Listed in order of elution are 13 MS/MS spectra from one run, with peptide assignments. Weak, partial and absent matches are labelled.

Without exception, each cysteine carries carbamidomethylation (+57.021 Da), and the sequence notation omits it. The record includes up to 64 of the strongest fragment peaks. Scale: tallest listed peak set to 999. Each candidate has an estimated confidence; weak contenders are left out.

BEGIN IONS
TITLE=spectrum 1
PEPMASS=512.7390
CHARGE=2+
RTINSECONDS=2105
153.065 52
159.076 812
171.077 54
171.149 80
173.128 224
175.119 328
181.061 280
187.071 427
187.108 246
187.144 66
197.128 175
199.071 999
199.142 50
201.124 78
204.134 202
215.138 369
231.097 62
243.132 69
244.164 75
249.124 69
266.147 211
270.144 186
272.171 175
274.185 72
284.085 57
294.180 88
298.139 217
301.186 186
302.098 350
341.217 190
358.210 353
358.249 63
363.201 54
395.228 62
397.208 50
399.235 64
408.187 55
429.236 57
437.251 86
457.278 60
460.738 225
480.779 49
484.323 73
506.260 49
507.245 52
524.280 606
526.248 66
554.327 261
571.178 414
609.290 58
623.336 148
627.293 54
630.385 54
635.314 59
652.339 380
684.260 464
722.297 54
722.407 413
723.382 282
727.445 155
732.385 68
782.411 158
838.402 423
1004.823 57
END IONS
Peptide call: DADAQSYVR
Reliability: 98%
Bonds covered: 7 of 8
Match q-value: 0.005
Peak labels: 159.076 -> a2+, 175.119 -> y1+, 187.071 -> b2+, 274.185 -> y2+, 284.085 -> b3-H2O+, 302.098 -> b3+, 437.251 -> y3+, 524.280 -> y4+, 635.314 -> y5-NH3+, 652.339 -> y5+, 723.382 -> y6+, 838.402 -> y7+

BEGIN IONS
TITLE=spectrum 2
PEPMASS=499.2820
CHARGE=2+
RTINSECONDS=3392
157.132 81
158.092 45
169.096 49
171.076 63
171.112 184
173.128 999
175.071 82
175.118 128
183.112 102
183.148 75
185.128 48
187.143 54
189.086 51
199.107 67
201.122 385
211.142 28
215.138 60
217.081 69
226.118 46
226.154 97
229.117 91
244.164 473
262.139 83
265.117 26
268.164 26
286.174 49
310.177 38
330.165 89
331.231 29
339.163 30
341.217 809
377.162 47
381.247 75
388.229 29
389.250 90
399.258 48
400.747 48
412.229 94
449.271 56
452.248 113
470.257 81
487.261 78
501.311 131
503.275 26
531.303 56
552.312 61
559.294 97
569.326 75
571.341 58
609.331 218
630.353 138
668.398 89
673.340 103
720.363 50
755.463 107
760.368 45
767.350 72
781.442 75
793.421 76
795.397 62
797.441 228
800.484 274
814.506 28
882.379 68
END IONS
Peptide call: SIEVVEPPK
Reliability: 95%
Bonds covered: 6 of 8
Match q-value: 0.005
Peak labels: 173.128 -> a2+, 183.112 -> b2-H2O+, 201.122 -> b2+, 226.154 -> y2-H2O+, 229.117 -> int EV, 244.164 -> y2+, 330.165 -> b3+, 341.217 -> y3+, 452.248 -> y4-H2O+, 470.257 -> y4+, 569.326 -> y5+, 668.398 -> y6+, 797.441 -> y7+

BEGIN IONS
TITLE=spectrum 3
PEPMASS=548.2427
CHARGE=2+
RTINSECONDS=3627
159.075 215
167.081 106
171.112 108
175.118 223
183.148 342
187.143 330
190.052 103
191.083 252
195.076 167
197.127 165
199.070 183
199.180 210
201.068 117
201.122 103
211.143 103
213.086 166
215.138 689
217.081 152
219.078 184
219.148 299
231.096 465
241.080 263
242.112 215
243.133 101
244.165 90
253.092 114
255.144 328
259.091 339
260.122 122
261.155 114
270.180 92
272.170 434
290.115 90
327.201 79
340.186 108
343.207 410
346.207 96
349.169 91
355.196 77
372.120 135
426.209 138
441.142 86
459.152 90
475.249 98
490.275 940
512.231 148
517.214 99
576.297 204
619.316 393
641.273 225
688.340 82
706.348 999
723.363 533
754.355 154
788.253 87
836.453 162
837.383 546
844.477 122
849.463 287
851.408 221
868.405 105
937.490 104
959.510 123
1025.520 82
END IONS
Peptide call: EEMSEFAPR
Reliability: 99%
Bonds covered: 7 of 8
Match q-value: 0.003
Peak labels: 175.118 -> y1+, 191.083 -> int MS-CO, 199.070 -> int SE-H2O, 201.068 -> int MS-H2O, 217.081 -> int SE, 219.078 -> int MS, 231.096 -> a2+, 241.080 -> b2-H2O+, 255.144 -> y2-NH3+, 259.091 -> b2+, 272.170 -> y2+, 343.207 -> y3+, 372.120 -> b3-H2O+, 459.152 -> b4-H2O+, 490.275 -> y4+, 619.316 -> y5+, 688.340 -> y6-H2O+, 706.348 -> y6+, 837.383 -> y7+

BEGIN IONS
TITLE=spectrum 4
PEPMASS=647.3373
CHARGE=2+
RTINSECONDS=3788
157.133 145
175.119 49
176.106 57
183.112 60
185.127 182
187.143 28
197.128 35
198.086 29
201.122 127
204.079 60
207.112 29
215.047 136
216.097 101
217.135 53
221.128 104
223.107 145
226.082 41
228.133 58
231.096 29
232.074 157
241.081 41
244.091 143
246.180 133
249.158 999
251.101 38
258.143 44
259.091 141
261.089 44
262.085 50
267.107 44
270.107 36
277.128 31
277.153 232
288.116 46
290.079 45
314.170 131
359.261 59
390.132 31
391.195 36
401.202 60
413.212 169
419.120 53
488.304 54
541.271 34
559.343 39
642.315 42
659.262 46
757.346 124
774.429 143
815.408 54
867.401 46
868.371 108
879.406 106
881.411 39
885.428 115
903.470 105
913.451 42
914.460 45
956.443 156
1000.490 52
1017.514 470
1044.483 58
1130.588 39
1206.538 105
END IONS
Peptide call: YLNEQSAELVK
Reliability: 98%
Bonds covered: 8 of 10
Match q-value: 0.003
Peak labels: 246.180 -> y2+, 249.158 -> a2+, 270.107 -> int SAE-H2O, 277.153 -> b2+, 288.116 -> int SAE, 314.170 -> int AEL, 359.261 -> y3+, 391.195 -> b3+, 401.202 -> int SAEL, 488.304 -> y4+, 559.343 -> y5+, 774.429 -> y7+, 903.470 -> y8+, 1000.490 -> y9-NH3+, 1017.514 -> y9+, 1130.588 -> y10+

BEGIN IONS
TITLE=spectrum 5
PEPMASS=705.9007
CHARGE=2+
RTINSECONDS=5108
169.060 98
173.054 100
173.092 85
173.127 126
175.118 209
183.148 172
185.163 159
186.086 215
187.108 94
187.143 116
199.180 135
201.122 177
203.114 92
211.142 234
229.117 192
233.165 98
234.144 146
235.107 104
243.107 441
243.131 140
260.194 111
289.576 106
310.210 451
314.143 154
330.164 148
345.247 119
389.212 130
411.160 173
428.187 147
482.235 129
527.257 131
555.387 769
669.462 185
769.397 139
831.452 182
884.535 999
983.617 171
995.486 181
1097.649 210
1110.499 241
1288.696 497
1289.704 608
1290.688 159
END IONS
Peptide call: ANQNVSELPIVVK
Reliability: 95%
Bonds covered: 6 of 12
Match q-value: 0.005
Peak labels: 169.060 -> b2-NH3+, 186.086 -> b2+, 310.210 -> int PIV, 314.143 -> b3+, 330.164 -> int SEL, 345.247 -> y3+, 411.160 -> b4-NH3+, 428.187 -> b4+, 527.257 -> b5+, 555.387 -> y5+, 884.535 -> y8+, 983.617 -> y9+, 1097.649 -> y10+

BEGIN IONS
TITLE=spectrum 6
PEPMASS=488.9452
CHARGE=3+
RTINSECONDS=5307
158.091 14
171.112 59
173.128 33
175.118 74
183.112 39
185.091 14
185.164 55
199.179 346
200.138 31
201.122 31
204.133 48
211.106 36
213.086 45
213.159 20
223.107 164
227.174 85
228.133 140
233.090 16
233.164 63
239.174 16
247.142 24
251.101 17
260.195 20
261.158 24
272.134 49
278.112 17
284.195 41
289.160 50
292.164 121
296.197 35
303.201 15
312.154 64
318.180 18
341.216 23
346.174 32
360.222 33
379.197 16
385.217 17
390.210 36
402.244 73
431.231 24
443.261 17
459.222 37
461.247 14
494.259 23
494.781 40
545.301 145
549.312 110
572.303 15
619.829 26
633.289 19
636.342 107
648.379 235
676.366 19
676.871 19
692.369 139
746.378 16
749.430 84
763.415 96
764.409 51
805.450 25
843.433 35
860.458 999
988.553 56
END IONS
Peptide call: none found

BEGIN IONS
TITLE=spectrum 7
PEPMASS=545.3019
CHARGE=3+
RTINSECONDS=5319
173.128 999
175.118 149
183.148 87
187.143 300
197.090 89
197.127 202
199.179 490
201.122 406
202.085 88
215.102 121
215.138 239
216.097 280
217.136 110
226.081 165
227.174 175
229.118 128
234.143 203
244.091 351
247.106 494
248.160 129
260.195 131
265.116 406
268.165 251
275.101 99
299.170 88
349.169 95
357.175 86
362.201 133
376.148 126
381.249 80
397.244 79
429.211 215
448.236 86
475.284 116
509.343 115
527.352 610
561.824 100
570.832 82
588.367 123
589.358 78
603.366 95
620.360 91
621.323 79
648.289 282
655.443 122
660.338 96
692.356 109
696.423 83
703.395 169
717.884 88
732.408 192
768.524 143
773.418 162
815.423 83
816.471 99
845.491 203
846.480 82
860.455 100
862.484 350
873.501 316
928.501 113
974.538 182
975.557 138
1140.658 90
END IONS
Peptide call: not identified

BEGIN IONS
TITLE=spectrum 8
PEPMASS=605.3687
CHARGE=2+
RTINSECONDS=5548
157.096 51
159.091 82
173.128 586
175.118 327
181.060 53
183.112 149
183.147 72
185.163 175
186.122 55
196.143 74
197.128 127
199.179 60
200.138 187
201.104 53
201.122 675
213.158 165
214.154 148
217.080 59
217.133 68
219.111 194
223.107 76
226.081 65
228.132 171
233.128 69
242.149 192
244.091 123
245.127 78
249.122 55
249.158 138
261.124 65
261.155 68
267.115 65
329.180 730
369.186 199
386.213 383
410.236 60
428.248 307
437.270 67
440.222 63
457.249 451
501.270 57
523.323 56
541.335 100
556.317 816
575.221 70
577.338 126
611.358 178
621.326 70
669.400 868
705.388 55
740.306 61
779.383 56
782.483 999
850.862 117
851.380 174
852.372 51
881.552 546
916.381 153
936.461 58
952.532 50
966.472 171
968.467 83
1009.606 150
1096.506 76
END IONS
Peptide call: TVGALINVLGPR
Reliability: 25%
Peak labels: 173.128 -> a2+, 175.118 -> y1+, 183.112 -> b2-H2O+, 201.122 -> b2+, 228.132 -> int VGA, 242.149 -> int GAL, 329.180 -> b4+, 541.335 -> y5+, 669.400 -> b7+, 881.552 -> b9+, 1009.606 -> y10+

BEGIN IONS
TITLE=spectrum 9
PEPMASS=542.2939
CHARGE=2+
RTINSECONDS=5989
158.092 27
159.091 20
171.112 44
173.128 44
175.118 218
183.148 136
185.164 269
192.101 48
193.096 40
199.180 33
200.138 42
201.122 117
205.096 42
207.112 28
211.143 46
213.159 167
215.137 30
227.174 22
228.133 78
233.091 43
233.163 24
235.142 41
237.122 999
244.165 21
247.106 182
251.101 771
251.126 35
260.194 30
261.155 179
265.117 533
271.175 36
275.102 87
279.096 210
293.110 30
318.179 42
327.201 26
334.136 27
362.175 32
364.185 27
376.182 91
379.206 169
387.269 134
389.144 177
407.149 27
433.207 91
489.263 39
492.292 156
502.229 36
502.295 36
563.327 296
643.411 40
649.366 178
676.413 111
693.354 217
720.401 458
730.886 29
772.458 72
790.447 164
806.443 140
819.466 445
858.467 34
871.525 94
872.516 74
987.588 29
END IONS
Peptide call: TYVAFDVIR
Reliability: 95%
Bonds covered: 6 of 8
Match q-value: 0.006
Peak labels: 158.092 -> y1-NH3+, 171.112 -> int VA, 175.118 -> y1+, 185.164 -> int VI-CO, 213.159 -> int VI, 237.122 -> a2+, 247.106 -> b2-H2O+, 265.117 -> b2+, 271.175 -> y2-NH3+, 318.179 -> int VAF, 334.136 -> int AFD, 364.185 -> b3+, 387.269 -> y3+, 433.207 -> int VAFD, 502.295 -> y4+, 649.366 -> y5+, 720.401 -> y6+, 819.466 -> y7+

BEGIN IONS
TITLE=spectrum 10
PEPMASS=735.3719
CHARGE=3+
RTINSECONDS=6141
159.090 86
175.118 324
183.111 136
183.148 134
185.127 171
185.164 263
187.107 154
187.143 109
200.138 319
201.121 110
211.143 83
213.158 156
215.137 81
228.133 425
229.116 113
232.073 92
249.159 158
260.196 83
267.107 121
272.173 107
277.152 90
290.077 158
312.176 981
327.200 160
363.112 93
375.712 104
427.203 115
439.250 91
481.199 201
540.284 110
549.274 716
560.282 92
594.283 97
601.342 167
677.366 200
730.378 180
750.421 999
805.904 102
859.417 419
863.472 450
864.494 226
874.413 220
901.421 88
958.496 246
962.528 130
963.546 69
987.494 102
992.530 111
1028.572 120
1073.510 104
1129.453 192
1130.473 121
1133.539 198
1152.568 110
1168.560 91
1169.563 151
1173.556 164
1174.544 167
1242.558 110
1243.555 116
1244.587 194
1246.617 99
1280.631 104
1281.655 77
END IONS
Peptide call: GAVLSYSHGFNIVEEGQQIR
Reliability: 90%
Bonds covered: 7 of 19
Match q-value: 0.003
Peak labels: 175.118 -> y1+, 200.138 -> a3+, 228.133 -> b3+, 601.342 -> y5+, 730.378 -> y6+, 859.417 -> y7+, 958.496 -> y8+, 1133.539 -> b11+, 1246.617 -> b12+

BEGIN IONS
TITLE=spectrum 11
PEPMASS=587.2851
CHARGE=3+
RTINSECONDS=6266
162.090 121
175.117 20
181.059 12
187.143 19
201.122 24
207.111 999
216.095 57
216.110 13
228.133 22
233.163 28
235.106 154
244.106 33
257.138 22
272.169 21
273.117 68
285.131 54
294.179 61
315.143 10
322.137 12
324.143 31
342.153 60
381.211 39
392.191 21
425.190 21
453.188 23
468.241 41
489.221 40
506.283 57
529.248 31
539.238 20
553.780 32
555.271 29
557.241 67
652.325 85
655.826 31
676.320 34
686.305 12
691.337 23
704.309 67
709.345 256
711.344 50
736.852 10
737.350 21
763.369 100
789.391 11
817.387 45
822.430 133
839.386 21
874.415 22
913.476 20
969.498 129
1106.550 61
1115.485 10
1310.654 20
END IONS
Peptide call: unknown

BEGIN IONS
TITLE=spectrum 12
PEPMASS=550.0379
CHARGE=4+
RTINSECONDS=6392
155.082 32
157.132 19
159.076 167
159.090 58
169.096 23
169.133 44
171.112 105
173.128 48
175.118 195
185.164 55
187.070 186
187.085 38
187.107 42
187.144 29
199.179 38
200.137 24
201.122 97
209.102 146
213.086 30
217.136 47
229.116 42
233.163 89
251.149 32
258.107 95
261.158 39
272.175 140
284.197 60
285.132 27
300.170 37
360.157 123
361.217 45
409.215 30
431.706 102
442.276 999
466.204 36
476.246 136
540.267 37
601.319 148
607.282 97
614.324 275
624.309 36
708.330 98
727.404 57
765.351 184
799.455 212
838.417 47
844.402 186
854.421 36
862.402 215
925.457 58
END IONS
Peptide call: DAAAHFAGLAHLASHIGDPAVR
Reliability: 90%
Bonds covered: 10 of 21
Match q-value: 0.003
Peak labels: 159.076 -> a2+, 169.096 -> int PA, 171.112 -> int GL, 175.118 -> y1+, 187.070 -> b2+, 209.102 -> int AH, 213.086 -> int DP, 251.149 -> int HL, 258.107 -> b3+, 285.132 -> int HF, 409.215 -> int HLAS, 442.276 -> y4+, 466.204 -> b5+, 476.246 -> y9++, 540.267 -> y5-NH3+, 614.324 -> y6+, 727.404 -> y7+, 854.421 -> b9+, 925.457 -> b10+

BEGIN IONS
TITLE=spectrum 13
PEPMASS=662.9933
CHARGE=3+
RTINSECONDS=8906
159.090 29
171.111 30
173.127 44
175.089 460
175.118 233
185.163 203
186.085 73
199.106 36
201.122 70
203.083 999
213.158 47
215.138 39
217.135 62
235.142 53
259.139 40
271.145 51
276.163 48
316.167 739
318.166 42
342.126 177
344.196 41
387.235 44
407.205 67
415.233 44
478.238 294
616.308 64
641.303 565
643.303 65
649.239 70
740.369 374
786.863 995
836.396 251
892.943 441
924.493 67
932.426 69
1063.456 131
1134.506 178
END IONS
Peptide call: no peptide assigned

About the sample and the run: The protease used was trypsin. The peptides were measured on Q Exactive.